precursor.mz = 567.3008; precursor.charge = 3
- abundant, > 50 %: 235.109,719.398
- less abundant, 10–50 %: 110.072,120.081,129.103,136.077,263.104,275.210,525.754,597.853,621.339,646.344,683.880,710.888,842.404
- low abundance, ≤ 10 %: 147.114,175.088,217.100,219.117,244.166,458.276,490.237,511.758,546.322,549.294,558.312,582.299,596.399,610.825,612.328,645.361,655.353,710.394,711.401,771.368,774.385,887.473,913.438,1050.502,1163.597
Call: DFAGDDRVIDAHIKK - 99%
Formula: C74H118N22O24; Calculated monoisotopic mass: 1698.8689 Da; Mass error: +6.8 ppm; Share of listed intensity explained: 63%
Assignments:
110.072,imm H
120.081,imm F
129.103,y1-H2O
147.114,y1
235.109,a2
263.104,b2
275.210,y2
596.399,y5
597.853,y10^2
683.880,y12^2
710.394,y13-H2O^2
710.888,y13-NH3^2
719.398,y13^2

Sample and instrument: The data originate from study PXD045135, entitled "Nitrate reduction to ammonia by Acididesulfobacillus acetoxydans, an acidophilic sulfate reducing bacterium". The sample material stems from Acididesulfobacillus acetoxydans. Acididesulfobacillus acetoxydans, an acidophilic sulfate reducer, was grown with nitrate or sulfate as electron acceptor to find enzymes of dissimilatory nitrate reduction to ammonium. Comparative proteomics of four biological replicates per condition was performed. Experimental condition: strain: DSM 29876; material: cells; medium: anoxic basal medium with glycerol and yeast extract; time: mid-exponential phase; treatment: sulfate as electron acceptor (20 mM sulfate). Proteins were subjected to digestion with trypsin. Instrument and fragmentation method: Orbitrap Exploris 480, HCD.